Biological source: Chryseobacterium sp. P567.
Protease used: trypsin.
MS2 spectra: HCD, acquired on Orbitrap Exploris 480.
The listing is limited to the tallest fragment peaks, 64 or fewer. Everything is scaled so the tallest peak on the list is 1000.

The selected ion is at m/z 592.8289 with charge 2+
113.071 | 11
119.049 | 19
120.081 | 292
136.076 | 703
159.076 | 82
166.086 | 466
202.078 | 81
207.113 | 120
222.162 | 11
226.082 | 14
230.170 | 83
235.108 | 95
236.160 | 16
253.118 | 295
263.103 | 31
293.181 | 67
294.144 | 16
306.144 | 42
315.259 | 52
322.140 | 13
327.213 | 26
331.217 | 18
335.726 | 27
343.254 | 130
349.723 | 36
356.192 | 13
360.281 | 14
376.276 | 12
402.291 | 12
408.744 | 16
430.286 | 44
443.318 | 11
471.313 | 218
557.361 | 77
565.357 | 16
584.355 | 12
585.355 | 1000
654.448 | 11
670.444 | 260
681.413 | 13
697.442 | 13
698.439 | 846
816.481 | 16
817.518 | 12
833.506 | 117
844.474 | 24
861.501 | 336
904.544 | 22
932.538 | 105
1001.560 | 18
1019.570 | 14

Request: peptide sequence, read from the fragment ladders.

The precursor at m/z 592.8289 with charge 2+ has a neutral mass of 1183.643 Da.

With a proton (1.007) as the starting point, the b ladder from the N-terminus reads:
b1 343.254: +342.247 = L/I with the terminal +229.16
b2 471.313: +128.059 = Q
b3 585.355: +114.042 = N
b4 698.439: +113.084 = L/I
b5 861.501: +163.062 = Y
b6 932.538: +71.037 = A
b7 1019.570: +87.032 = S
Taking water and the last b ion from MH+ leaves 147.07 = F

This spectrum was matched to [TMT6plex]-IQNLYASF, which has a computed mass of 1183.644 Da. The ladders do not distinguish L from I.

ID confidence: almost certain, 99%
Interpreted peaks: 166.086 [y1]; 253.118 [y2]; 343.254 [b1]; 471.313 [b2]; 585.355 [b3]; 698.439 [b4]; 861.501 [b5]; 932.538 [b6]; 1019.570 [b7]; 235.108 [y2-H2O]; 306.144 [y3-H2O]; 681.413 [b4-NH3]; 844.474 [b5-NH3]; 1001.560 [b7-H2O]; 315.259 [a1]; 443.318 [a2]; 557.361 [a3]; 670.444 [a4]; 833.506 [a5]; 904.544 [a6]; 159.076 [internal-AS]; 322.140 [internal-YAS]; 356.192 [internal-QNL]; 120.081 [imm. F]; 136.076 [imm. Y]; 230.170 [intact tag]